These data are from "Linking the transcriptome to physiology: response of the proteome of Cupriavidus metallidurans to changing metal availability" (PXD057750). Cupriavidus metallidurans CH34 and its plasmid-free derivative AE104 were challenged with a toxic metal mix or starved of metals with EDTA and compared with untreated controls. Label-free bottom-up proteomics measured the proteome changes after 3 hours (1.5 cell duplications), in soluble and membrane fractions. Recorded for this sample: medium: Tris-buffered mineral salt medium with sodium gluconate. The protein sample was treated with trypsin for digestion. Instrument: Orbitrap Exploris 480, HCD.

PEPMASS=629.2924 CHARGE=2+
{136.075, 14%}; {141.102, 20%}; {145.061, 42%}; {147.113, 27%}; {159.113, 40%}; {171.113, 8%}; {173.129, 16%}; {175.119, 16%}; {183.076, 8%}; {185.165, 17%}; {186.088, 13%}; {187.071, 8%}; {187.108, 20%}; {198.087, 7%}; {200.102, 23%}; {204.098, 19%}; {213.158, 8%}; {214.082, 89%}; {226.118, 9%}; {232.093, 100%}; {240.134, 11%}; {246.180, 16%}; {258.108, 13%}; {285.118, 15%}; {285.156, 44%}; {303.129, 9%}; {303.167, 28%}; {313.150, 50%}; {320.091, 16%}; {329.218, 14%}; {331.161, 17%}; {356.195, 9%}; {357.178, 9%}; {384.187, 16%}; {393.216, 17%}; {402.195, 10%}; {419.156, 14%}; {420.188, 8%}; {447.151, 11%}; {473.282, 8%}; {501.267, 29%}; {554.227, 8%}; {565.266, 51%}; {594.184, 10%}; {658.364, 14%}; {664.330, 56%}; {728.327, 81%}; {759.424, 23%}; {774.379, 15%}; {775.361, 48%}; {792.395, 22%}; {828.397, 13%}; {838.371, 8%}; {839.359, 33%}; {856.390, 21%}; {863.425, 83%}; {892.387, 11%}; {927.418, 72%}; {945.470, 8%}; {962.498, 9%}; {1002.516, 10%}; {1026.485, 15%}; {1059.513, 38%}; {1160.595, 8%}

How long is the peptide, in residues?
Residues: 12.

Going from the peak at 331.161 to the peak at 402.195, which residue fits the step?
Observed 71.034, residue mass 71.037, matched to alanine (A).

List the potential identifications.
SGSVAQYGDM[Oxidation]VK, secure

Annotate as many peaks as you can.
[(232.093, "b3"), (214.082, "b3-H2O"), (863.425, "y8-CH4SO"), (728.327, "y6"), (927.418, "y8"), (664.330, "y6-CH4SO"), (565.266, "y5"), (313.150, "b4-H2O"), (145.061, "b2"), (159.113, "internal SV-CO"), (839.359, "y7-NH3"), (501.267, "y5-CH4SO"), (303.167, "a4"), (147.113, "y1"), (200.102, "internal AQ"), (856.390, "y7"), (187.108, "internal SV"), (204.098, "a3"), (393.216, "y3"), (331.161, "b4"), (320.091, "internal GDM[Oxidation]"), (384.187, "b5-H2O"), (246.180, "y2"), (1026.485, "y9"), (419.156, "internal GDM[Oxidation]V"), (329.218, "y3-CH4SO"), (136.075, "Imm-Y"), (402.195, "b5"), (962.498, "y9-CH4SO"), (420.188, "y7-NH3 2+"), (838.371, "y7-H2O"), (171.113, "internal VA")]

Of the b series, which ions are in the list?
b2, b3, b4 and b5.

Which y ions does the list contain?
y1, y2, y3, y5, y6, y7, y8 and y9.

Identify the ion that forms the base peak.
mz=232.093; ion=b3; description=the first 3 residues (SGS), charge 1+

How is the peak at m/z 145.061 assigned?
The signal at m/z 145.061 is annotated b2: the first 2 residues (SG), charge 1+.